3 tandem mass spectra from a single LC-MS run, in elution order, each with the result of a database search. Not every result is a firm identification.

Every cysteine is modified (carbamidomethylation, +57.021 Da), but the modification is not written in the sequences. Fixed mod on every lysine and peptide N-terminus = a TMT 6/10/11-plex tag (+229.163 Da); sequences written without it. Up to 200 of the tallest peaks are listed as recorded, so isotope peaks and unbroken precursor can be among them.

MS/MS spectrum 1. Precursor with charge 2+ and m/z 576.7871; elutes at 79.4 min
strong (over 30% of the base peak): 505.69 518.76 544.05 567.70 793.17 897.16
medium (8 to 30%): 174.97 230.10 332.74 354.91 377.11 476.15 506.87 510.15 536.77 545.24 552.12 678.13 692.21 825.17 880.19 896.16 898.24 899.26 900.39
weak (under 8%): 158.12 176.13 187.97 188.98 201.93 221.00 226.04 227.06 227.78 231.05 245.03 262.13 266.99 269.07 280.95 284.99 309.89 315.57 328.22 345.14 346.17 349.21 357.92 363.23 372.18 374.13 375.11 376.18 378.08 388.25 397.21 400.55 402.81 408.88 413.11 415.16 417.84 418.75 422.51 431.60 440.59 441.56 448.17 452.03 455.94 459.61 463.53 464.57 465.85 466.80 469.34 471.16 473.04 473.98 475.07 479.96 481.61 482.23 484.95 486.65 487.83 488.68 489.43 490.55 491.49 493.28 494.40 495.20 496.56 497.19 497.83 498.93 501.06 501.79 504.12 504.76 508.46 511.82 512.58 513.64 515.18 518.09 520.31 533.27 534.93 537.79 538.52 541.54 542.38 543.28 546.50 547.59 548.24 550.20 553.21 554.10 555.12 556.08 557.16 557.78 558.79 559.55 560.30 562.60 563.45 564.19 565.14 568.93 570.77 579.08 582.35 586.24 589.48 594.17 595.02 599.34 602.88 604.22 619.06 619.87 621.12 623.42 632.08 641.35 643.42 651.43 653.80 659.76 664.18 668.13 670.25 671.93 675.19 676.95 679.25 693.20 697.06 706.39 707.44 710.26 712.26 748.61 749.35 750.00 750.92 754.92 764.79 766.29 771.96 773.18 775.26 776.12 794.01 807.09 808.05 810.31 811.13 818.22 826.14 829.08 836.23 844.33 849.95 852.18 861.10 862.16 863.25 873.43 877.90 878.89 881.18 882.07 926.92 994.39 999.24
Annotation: 174.97 y1 +R | 262.13 y2 +S | 363.23 y3 +T | 510.15 y4 +F | 377.11 b1 +F | 476.15 b2 +V | 245.03 y2-NH3 | 579.08 y5-H3PO4 | 678.13 y6-H3PO4 | 692.21 b4-H3PO4 | 793.17 b5-H3PO4 | 880.19 b6-H3PO4 | 349.21 a1 | 448.17 a2 | 567.70 prec-H2O++ | 378.08 b1 13C | 679.25 y6-H3PO4 13C | 693.20 b4-H3PO4 13C | 794.01 b5-H3PO4 13C | 881.18 b6-H3PO4 13C
Rank 1: FVS[Phospho]FTSR - 0.85

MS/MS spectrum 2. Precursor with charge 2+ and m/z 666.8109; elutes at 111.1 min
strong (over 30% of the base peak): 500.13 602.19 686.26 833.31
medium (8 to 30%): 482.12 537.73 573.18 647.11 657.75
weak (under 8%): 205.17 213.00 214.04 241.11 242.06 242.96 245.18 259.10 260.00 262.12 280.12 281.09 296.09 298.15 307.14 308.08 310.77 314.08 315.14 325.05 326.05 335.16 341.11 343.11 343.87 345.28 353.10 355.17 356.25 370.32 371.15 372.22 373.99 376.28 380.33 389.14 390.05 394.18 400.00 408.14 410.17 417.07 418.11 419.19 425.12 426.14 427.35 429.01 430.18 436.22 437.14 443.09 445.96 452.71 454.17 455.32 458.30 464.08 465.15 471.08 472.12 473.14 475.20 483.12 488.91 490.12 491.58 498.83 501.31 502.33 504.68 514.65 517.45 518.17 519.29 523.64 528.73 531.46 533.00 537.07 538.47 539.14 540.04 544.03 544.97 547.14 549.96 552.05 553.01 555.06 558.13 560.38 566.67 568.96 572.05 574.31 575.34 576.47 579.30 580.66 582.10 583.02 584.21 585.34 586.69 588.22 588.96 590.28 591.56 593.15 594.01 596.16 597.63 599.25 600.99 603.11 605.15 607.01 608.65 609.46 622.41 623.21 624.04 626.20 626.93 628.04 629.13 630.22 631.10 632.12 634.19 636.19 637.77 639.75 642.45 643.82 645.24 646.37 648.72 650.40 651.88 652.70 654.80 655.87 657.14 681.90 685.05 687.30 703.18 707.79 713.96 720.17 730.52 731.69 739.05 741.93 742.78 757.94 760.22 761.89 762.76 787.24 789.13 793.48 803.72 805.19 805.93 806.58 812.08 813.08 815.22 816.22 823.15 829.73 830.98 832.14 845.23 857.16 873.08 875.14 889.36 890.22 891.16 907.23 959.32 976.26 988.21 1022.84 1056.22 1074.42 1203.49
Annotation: no assignments
Rank 1: unassigned

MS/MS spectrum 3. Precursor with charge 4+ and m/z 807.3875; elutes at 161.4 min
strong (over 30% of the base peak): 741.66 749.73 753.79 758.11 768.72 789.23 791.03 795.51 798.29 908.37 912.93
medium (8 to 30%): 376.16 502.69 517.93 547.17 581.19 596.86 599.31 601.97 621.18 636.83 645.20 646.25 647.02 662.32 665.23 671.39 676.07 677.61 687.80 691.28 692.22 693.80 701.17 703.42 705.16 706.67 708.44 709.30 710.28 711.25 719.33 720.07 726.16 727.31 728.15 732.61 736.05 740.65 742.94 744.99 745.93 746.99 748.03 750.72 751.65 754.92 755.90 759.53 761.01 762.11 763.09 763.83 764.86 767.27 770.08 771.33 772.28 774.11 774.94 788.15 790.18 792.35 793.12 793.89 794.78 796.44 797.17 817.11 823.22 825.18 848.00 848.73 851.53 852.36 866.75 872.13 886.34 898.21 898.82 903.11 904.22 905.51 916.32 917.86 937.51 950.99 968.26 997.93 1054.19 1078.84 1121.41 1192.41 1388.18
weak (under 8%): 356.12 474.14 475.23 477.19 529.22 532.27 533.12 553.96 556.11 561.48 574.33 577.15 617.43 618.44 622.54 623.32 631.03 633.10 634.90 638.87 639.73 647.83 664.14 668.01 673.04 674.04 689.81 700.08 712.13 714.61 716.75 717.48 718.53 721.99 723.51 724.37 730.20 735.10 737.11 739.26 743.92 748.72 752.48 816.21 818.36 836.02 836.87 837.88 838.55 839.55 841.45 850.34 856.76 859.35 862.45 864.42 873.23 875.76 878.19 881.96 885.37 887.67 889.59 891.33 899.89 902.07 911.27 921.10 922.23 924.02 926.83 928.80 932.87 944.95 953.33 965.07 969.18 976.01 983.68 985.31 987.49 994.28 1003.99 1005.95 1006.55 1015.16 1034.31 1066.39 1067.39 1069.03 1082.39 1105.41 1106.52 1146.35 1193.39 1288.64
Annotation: no assignments
Rank 1: no confident match

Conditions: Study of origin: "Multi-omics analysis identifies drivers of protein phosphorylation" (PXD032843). Sample origin: Mus musculus. Sample conditions: strain: Collaborative Cross strains (mixed in multiplex); material: liver; treatment: fasted 6 hours; extract: Fe-NTA phosphopeptide enrichment; multiplexed samples: male and female mice of 58 Collaborative Cross strains plus pooled reference. Protease used: trypsin. Precursor fragmentation: CID. Low-resolution MS/MS; allow 0.5 m/z on fragment masses.